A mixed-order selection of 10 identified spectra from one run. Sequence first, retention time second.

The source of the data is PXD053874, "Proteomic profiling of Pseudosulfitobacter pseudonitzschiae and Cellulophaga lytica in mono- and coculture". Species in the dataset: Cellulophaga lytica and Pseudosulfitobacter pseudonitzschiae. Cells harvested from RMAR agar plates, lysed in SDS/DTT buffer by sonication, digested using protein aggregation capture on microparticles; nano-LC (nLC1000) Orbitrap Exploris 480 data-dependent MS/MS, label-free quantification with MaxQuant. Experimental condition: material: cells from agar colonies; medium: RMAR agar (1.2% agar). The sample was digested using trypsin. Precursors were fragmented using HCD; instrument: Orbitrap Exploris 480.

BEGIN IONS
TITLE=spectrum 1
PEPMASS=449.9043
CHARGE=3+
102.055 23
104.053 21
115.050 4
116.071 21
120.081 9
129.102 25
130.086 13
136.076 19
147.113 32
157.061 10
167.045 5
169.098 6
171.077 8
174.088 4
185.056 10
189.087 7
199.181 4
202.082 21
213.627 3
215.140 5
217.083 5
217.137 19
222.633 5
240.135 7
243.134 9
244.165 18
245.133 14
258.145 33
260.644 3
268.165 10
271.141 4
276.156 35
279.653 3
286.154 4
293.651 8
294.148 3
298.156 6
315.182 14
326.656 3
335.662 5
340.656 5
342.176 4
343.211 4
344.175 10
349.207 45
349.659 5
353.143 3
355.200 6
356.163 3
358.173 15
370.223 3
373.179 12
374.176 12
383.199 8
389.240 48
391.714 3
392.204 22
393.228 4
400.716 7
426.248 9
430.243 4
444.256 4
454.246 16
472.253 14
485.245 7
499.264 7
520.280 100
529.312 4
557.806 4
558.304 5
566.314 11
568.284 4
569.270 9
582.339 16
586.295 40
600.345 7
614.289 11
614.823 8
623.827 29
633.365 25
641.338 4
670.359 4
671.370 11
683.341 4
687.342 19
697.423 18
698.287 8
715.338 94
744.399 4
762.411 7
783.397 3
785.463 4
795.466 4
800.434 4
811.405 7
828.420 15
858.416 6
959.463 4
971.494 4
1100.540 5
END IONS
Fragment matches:
102.055: Imm-E
104.053: Imm-M
129.102: y1-18
130.086: y1-17
147.113: y1
189.087: a2
215.140: int EL-28
217.083: b2
217.137: int LM-28
243.134: int EL
245.133: int LM
258.145: y2-18
260.644: y4^2
276.156: y2
293.651: b5^2
349.659: b6-17^2
356.163: int ELM-18
358.173: b6^2
370.223: int RVN
374.176: int ELM
389.240: y3
444.256: a4
454.246: b4-18
472.253: b4
485.245: int DRVN
499.264: int RVNE
520.280: y4
557.806: y9-17^2
558.304: y9-17^2 iso1
566.314: y9^2
568.284: b5-18
569.270: b5-17
586.295: b5
614.823: y10-18^2
623.827: y10^2
633.365: y5
687.342: a6
715.338: b6
744.399: y6-18
762.411: y6
828.420: b7
959.463: b8
Peptide call: TDRVNELMLEK (99%)
Eluted at 22.4 min

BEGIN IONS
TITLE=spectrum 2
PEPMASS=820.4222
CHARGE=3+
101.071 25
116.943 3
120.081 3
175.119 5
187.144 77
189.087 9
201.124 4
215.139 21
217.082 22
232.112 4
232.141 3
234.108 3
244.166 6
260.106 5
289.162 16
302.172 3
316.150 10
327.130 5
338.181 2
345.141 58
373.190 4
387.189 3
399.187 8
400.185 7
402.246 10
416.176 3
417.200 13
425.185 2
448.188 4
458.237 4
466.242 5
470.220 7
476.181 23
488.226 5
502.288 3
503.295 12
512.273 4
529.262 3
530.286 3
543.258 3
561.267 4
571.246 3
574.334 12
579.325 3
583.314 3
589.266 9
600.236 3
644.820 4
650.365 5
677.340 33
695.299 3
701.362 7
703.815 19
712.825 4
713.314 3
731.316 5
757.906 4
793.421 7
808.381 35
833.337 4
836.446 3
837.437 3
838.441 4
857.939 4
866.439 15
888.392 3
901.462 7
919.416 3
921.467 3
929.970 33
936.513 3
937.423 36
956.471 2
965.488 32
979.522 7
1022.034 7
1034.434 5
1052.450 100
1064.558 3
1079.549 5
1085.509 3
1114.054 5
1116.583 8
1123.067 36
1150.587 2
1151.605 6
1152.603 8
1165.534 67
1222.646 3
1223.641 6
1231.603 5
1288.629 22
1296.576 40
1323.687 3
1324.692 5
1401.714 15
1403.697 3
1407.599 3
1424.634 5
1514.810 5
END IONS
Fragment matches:
101.071: Imm-Q
175.119: y1
187.144: a2
215.139: b2
302.172: b3
316.150: int ISD
338.181: y2
345.141: int AGSE
387.189: int SDLA
399.187: b4-18
417.200: b4
466.242: y3
502.288: a5
512.273: b5-18
530.286: b5
579.325: y4
583.314: b6-18
644.820: y11^2
650.365: y5
701.362: y12^2
757.906: y13^2
793.421: y14^2
857.939: y15^2
866.439: y7
901.462: y16^2
921.467: y17-17^2
929.970: y17^2
965.488: y18^2
979.522: y8
1022.034: y19^2
1079.549: y20^2
1114.054: y21-18^2
1116.583: y9
1123.067: y21^2
1231.603: y10
1288.629: y11
1401.714: y12
1514.810: y13
Peptide call: TISDLAGSEAILGDHISEAIQYR (99%)
Eluted at 40.0 min

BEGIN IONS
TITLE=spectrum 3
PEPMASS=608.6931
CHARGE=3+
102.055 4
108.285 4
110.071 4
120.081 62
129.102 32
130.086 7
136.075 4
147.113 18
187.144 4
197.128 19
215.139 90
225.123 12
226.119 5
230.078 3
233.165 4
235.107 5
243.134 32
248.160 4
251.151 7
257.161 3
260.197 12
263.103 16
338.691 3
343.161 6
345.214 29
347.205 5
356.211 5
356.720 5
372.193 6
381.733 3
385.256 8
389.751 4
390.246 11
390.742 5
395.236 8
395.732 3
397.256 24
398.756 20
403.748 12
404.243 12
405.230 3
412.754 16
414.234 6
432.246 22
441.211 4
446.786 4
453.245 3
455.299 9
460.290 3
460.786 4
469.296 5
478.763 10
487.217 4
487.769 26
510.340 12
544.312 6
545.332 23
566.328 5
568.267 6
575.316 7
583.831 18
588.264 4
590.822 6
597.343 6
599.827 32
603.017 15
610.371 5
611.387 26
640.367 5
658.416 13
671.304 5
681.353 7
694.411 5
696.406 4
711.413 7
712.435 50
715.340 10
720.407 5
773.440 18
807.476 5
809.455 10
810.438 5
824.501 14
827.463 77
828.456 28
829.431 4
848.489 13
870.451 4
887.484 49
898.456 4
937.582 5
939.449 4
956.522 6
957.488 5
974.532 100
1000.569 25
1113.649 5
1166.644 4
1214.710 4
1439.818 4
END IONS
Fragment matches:
120.081: b3-18^2
129.102: y1-18
130.086: y1-17
147.113: y1
248.160: y2
257.161: b3
343.161: int IND
345.214: y3
347.205: b7-18^2
356.211: b7^2
385.256: b4
403.748: b8-18^2
404.243: b8-17^2
412.754: b8^2
414.234: y4-18
432.246: y4
460.290: b9-18^2
460.786: b9-17^2
469.296: b9^2
545.332: y5
575.316: b11-17^2
583.831: b11^2
603.017: p-17^3
610.371: b6
640.367: b12^2
658.416: y6
711.413: b7
720.407: y13^2
773.440: y7
807.476: b8-17
824.501: b8
848.489: y16^2
870.451: y8-17
887.484: y8
937.582: b9
1000.569: y9
1113.649: y10
1166.644: b11
1214.710: y11
1439.818: y13
Peptide call: KGAKPQTLINDILSPTK (99%)
Eluted at 30.1 min

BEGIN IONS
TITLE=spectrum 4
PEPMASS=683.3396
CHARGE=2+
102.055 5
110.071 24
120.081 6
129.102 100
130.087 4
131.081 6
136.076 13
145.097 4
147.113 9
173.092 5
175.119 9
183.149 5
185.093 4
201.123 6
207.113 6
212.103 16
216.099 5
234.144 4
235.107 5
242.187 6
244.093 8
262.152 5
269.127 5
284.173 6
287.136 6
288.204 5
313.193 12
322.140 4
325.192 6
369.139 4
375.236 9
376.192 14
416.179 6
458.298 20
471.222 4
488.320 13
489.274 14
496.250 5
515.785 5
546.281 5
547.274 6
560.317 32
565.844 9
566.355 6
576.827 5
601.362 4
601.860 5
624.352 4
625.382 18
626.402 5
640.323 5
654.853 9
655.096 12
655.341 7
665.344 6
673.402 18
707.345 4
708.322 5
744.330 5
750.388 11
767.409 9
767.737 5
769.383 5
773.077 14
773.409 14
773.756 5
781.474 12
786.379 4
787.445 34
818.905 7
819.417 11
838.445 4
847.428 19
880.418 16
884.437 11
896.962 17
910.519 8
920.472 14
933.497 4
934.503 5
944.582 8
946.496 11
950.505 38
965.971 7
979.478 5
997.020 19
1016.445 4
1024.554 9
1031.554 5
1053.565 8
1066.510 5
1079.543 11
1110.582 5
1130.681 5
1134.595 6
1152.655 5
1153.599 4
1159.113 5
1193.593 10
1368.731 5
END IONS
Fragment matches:
102.055: Imm-E
136.076: Imm-Y
145.097: a2
173.092: b2
175.119: y1
269.127: b3-18
287.136: b3
376.192: y3
416.179: b4
489.274: y4
560.317: y5
673.402: y6
787.445: y7
950.505: y8
1079.543: y9
1193.593: y10
Peptide call: ATNEYNLALSNR (90%)
Probable co-eluting peptide: IKGNPNLTVVGHMTDKNEGVHLISR, charge 4, m/z 683.12; its peaks: b2 242.187, y2 262.152, y3 375.236, y4 488.320, y5 625.382, y7 781.474, y9 1024.554, y10 1152.655, y12 1368.731
Eluted at 23.2 min

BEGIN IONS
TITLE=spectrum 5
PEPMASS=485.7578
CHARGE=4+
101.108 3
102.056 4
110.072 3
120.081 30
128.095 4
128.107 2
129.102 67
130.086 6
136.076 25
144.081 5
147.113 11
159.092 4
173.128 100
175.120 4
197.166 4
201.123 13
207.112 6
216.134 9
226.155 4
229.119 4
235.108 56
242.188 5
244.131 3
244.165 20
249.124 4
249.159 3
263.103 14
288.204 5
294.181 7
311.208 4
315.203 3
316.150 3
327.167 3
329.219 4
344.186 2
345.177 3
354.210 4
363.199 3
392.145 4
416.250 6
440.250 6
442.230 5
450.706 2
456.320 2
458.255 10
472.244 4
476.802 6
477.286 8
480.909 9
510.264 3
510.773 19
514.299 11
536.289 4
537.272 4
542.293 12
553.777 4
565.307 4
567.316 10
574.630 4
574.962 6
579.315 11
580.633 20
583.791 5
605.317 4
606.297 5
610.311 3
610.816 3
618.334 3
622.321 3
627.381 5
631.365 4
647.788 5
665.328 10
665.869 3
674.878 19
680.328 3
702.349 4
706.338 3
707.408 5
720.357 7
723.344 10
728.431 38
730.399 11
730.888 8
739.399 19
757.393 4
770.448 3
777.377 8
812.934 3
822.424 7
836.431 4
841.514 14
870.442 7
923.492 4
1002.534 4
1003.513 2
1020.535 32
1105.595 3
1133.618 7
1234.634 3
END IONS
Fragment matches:
101.108: Imm-K
102.056: Imm-E
120.081: Imm-F
129.102: y1-18
130.086: y1-17
136.076: Imm-Y
147.113: y1
173.128: a2
201.123: b2
216.134: int SK
226.155: y2-18
229.119: int LD
235.108: int DF-28
242.188: int KL
244.131: int DK
244.165: y2
263.103: int DF
311.208: int SKL-18
315.203: y3
316.150: b3
327.167: int ESK-18
329.219: int SKL
345.177: int ESK
354.210: y6^2
392.145: int DFE
416.250: y4
442.230: int PTDK
510.773: y9^2
542.293: y14^3
567.316: y10^2
579.315: y5
580.633: y15^3
618.334: y16^3
631.365: y11^2
665.869: y12-18^2
674.878: y12^2
706.338: int PTDKYT
707.408: y6
730.399: y13-18^2
730.888: y13-17^2
739.399: y13^2
812.934: y14^2
870.442: y15^2
923.492: y8
1002.534: y9-18
1003.513: y9-17
1020.535: y9
1133.618: y10
Peptide call: SLDFESKLPTDKYTAPK (99%)
Eluted at 25.9 min

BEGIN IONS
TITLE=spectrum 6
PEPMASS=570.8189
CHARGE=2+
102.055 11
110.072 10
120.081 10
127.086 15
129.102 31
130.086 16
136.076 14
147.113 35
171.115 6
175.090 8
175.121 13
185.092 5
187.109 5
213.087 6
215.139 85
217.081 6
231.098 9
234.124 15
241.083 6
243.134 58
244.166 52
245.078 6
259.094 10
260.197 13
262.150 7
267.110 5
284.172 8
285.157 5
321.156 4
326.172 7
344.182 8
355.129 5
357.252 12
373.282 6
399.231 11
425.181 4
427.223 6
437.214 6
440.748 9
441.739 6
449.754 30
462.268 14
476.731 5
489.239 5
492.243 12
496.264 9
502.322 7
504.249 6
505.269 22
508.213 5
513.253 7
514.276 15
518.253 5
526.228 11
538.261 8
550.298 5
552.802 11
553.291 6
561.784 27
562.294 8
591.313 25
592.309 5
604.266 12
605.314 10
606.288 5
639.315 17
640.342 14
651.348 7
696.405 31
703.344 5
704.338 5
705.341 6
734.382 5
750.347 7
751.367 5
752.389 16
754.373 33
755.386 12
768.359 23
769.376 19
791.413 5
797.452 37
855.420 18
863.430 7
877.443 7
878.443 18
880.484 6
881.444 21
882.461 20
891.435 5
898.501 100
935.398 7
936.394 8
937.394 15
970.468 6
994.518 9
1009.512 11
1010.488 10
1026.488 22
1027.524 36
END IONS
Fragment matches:
102.055: Imm-E
110.072: Imm-H
129.102: y1-18
130.086: y1-17
147.113: y1
213.087: int ET-18
215.139: a2
231.098: int ET
243.134: b2
260.197: y2
267.110: int HE
326.172: b3-18
344.182: b3
373.282: y3
399.231: y7^2
425.181: int TGHE
427.223: b4-18
437.214: int GHEI
440.748: y8-18^2
449.754: y8^2
502.322: y4
505.269: y9-18^2
514.276: y9^2
639.315: b6
696.405: y6
750.347: b7-18
768.359: b7
797.452: y7
863.430: b8-18
880.484: y8-18
881.444: b8
898.501: y8
994.518: b9
Peptide call: LETTGHEILK (99%)
Probable co-eluting peptide: LGNTYETVSR, charge 2, m/z 570.29; its peaks: b2 171.115, y1 175.121, y2 262.150, b3 285.157, y4 462.268, y5 591.313, y6 754.373, y7 855.420, y9 1026.488
Eluted at 14.5 min

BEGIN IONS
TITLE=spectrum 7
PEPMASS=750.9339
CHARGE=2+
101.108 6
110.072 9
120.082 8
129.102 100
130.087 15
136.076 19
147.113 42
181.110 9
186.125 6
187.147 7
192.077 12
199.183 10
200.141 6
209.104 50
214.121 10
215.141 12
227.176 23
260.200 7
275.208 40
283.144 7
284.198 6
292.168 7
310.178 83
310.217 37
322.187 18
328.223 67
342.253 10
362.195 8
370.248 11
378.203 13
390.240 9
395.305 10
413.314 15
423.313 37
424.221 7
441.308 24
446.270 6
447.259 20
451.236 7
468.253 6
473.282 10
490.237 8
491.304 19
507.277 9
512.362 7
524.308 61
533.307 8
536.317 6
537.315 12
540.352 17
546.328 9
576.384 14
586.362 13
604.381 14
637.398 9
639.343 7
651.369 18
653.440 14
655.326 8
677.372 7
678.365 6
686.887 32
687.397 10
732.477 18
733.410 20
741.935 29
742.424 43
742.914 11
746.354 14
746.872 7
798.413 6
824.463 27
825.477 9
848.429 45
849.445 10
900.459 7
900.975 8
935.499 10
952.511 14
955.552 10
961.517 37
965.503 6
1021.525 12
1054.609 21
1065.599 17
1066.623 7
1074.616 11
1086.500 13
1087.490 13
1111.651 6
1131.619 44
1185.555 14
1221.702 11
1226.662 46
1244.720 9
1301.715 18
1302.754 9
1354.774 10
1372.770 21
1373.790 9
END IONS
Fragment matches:
101.108: a1
129.102: y1-18
130.087: y1-17
147.113: y1
200.141: b2
275.208: y2
284.198: int LGL
342.253: a4
370.248: b4
390.240: y3
447.259: y4
512.362: a6
540.352: b6
546.328: y5
651.369: y13^2
653.440: b7
677.372: y6
678.365: y14-17^2
686.887: y14^2
741.935: p-18^2
742.424: p-17^2
848.429: y8
955.552: b10
961.517: y9
1054.609: b11
1074.616: y10
1111.651: b12
1131.619: y11
1226.662: b13
1244.720: y12
1301.715: y13
1354.774: b14
1372.770: y14
Peptide call: KAGLGLLGNMVGDKK (99%)
Eluted at 26.0 min

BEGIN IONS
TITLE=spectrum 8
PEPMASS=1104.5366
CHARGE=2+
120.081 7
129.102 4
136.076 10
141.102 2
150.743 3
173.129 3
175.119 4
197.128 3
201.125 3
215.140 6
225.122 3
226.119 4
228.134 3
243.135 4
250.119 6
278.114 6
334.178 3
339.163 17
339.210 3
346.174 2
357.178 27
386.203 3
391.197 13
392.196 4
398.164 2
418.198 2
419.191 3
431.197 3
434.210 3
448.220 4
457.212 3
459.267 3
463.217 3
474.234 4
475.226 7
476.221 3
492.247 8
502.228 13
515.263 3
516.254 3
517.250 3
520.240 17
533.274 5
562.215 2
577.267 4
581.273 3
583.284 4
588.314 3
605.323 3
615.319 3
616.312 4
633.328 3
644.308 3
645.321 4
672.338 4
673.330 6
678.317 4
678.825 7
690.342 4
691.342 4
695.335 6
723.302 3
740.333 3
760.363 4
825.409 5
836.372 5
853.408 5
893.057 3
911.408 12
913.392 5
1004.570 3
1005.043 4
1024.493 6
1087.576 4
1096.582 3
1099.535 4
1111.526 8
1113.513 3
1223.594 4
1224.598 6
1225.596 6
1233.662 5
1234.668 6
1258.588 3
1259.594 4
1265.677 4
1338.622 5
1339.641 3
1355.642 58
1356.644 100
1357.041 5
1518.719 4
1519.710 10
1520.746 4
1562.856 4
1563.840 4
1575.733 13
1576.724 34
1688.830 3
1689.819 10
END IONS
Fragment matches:
120.081: Imm-F
136.076: Imm-Y
175.119: y1
215.140: a2
225.122: b2-18
243.135: b2
334.178: int YLG
339.163: b3-18
357.178: b3
391.197: int INY
434.210: y3
448.220: int NYLG
492.247: a4
502.228: b4-18
520.240: b4
615.319: b5-18
633.328: b5
672.338: b6-18
673.330: b6-17
678.317: y11^2
690.342: b6
695.335: y5
836.372: b7-17
853.408: b7
911.408: y7
1024.493: y8
1111.526: y9
1258.588: y10
1259.594: y10 iso1
1338.622: y11-17
1355.642: y11
1518.719: y12
1575.733: y13
1688.830: y14
Peptide call: EINYLGYPFSISENFQMR (90%)
Eluted at 46.6 min

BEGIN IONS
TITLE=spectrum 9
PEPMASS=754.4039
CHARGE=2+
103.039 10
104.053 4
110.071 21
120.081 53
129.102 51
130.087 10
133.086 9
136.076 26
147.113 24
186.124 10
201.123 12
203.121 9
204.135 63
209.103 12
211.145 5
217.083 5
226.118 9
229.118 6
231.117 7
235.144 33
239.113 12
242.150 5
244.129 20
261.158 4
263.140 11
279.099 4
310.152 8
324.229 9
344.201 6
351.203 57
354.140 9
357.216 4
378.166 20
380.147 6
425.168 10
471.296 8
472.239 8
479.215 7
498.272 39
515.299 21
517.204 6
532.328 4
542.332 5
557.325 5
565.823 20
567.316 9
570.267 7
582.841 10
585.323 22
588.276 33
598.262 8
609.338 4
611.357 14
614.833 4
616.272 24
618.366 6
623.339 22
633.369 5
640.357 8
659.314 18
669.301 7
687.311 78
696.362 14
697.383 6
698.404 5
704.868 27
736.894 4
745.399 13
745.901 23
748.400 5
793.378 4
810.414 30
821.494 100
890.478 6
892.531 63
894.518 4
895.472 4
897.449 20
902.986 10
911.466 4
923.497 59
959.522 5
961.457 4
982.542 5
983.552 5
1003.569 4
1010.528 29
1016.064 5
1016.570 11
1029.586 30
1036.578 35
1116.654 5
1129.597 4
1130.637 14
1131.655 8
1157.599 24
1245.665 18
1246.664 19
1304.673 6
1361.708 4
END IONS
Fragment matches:
110.071: Imm-H
120.081: Imm-F
129.102: y1-18
130.087: y1-17
136.076: Imm-Y
147.113: y1
186.124: y2-18
204.135: y2
209.103: int HA
211.145: int PL
217.083: int DT
235.144: a2
239.113: int TH
261.158: int LF
263.140: b2
279.099: int YD
310.152: int THA
324.229: int PLL
351.203: y3
354.140: int DTH
378.166: b3
380.147: int YDT
471.296: int PLLF
479.215: b4
498.272: y4
515.299: y9^2
517.204: int YDTH
565.823: y10^2
588.276: a5
598.262: b5-18
611.357: y5
616.272: b5
618.366: int PLLFF
623.339: y11^2
659.314: a6
669.301: b6-18
687.311: b6
704.868: y12^2
745.399: p-18^2
745.901: p-18^2 iso1
821.494: y7
892.531: y8
897.449: b8
982.542: a9
983.552: a9 iso1
1010.528: b9
1029.586: y9
1130.637: y10
1157.599: b10
1245.665: y11
1246.664: y11 iso1
1304.673: b11
Peptide call: VYDTHAPLLFFGK (99%)
Eluted at 36.0 min

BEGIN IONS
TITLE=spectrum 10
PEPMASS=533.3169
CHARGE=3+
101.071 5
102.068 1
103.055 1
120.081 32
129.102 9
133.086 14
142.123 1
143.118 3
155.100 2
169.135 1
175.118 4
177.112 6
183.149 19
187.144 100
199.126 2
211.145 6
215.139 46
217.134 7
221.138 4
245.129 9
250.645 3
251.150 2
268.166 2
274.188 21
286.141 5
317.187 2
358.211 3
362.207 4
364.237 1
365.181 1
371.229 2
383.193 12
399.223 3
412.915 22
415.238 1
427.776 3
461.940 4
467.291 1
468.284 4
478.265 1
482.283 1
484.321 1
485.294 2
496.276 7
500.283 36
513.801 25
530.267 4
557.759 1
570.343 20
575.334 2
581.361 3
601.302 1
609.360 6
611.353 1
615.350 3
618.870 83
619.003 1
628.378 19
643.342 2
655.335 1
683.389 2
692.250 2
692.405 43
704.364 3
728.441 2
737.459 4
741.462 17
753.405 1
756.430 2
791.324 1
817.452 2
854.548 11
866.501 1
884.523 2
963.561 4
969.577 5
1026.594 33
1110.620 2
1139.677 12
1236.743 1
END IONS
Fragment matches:
120.081: Imm-F
175.118: y1
183.149: int PI-28
187.144: a2
211.145: int PI
215.139: b2
217.134: int FP-28
245.129: int FP
250.645: y4^2
268.166: int PIG
274.188: y2
286.141: int IGD
358.211: int LFP
362.207: b3
383.193: int PIGD
399.223: int IGDL
412.915: y11^3
415.238: int FPIG
427.776: y7^2
461.940: y12^3
468.284: int LKPE
485.294: y8^2
496.276: int PIGDL
500.283: y4
513.801: y9^2
570.343: y10^2
609.360: int PIGDLL
611.353: b6-18
618.870: y11^2
628.378: y5
692.405: y12^2
741.462: y6
854.548: y7
969.577: y8
1026.594: y9
1139.677: y10
1236.743: y11
Peptide call: TLFPIGDLLKPEVR (99%)
Eluted at 41.4 min